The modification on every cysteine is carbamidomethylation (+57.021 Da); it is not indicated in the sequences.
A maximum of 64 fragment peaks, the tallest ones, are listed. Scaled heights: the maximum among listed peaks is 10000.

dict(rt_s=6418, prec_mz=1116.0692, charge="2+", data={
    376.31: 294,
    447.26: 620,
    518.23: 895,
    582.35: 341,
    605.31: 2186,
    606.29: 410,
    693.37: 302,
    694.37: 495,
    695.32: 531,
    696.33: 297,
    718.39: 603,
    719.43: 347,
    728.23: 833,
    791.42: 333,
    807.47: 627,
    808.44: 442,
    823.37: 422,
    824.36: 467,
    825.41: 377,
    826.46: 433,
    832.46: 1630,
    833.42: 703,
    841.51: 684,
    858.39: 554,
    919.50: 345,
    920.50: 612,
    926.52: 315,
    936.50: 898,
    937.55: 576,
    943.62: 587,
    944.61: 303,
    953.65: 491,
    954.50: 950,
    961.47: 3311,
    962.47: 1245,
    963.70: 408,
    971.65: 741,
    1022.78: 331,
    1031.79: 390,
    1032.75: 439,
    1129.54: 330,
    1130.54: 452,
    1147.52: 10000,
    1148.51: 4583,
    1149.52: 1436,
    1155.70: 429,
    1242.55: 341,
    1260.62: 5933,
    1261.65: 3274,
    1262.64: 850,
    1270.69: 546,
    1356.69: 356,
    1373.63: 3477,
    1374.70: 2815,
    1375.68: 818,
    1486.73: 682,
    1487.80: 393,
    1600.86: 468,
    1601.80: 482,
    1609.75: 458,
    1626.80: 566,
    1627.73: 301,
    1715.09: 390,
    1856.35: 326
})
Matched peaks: 376.31 is y(3) +NSR, 447.26 is y(4) +A, 518.23 is y(5) +A, 605.31 is y(6) +S, 718.39 is y(7) +L, 832.46 is y(8) +N, 961.47 is y(9) +E, 1147.52 is y(11) +AD, 1260.62 is y(12) +I, 1373.63 is y(13) +L, 1486.73 is y(14) +L, 1600.86 is y(15) +N, 858.39 is b(8), 971.65 is b(9) +L, 1155.70 is b(11) +IA, 1270.69 is b(12) +D, 1626.80 is b(15) +ENL, 1129.54 is y(11)-H2O, 1130.54 is y(11)-NH3, 1356.69 is y(13)-NH3, 728.23 is b(7)-NH3, 841.51 is b(8)-NH3, 953.65 is b(9)-H2O, 954.50 is b(9)-NH3, 1609.75 is b(15)-NH3, 606.29 is y(6) isotope, 719.43 is y(7) isotope, 833.42 is y(8) isotope, 962.47 is y(9) isotope, 1148.51 is y(11) isotope, 1261.65 is y(12) isotope, 1374.70 is y(13) isotope, 1487.80 is y(14) isotope, 1601.80 is y(15) isotope, 1627.73 is b(15) isotope
Suggested sequence: LQSTSNNLLIADENLSAANSR, probability 0.99
PTMs: none | Elemental formula: C91H155N29O36 | Precursor error: +2.2 ppm | Explained intensity: 78% | Bonds covered: 13 of 20 | Residues whose order the peaks leave open: L1-N6, N19-R21

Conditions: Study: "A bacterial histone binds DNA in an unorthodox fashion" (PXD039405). Digestion was done with trypsin. Fragmentation technique: CID. Fragment tolerance: 0.5 m/z.